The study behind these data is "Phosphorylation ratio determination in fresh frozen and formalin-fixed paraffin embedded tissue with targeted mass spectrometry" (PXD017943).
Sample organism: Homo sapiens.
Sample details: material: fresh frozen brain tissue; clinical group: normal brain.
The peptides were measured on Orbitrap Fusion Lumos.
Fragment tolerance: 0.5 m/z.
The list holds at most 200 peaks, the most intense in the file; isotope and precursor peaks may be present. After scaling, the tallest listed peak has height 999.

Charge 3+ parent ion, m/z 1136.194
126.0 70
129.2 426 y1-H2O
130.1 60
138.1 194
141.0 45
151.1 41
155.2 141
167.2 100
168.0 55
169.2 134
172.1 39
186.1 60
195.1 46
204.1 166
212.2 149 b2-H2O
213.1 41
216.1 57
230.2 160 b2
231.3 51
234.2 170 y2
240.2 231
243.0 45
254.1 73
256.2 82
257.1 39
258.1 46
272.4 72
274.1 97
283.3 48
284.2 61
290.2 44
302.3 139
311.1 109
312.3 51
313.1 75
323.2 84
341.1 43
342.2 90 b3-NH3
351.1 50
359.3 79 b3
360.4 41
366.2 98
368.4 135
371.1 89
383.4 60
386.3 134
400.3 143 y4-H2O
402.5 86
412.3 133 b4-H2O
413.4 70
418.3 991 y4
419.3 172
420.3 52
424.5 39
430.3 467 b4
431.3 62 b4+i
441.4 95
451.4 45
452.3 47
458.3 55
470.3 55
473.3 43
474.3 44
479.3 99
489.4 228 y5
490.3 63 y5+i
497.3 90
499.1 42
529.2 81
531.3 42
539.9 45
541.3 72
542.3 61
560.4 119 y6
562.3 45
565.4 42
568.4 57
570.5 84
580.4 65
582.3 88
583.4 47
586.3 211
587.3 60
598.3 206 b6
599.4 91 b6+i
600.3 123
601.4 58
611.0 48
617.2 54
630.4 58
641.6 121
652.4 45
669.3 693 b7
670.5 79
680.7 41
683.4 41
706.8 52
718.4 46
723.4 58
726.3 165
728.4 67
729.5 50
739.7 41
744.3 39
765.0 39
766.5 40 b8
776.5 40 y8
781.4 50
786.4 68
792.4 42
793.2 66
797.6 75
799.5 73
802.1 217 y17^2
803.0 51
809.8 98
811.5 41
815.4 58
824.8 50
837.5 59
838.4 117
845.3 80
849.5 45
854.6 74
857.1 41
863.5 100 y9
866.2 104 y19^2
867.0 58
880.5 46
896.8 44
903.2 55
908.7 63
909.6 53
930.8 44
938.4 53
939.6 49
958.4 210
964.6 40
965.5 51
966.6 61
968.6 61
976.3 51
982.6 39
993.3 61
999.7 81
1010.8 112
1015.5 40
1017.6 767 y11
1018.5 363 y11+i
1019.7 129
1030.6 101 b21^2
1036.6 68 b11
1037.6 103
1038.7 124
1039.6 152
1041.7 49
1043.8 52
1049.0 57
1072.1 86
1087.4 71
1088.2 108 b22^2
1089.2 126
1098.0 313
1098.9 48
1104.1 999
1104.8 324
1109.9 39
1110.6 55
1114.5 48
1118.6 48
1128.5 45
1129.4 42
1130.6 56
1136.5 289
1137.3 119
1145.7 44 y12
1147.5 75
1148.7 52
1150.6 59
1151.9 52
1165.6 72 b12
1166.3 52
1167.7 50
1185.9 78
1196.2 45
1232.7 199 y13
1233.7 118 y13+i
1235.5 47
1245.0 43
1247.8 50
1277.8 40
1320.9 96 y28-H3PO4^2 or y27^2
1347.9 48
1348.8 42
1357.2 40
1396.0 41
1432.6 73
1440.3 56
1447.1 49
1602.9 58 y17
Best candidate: KTEAPAAPAAQETKS(ph)DGAPASDSKPGSSEAAPSSK
P(correct): 50%
Also possible: KTEAPAAPAAQET(ph)KSDGAPASDSKPGSSEAAPSSK 40%; KTEAPAAPAAQETKSDGAPAS(ph)DSKPGSSEAAPSSK 5%
The site of the modification is ambiguous.
From protein: Brain acid soluble protein 1 (BASP1, P80723) | Residues: 150-184 | Organism: Homo sapiens | Measured neutral mass: 3405.560 Da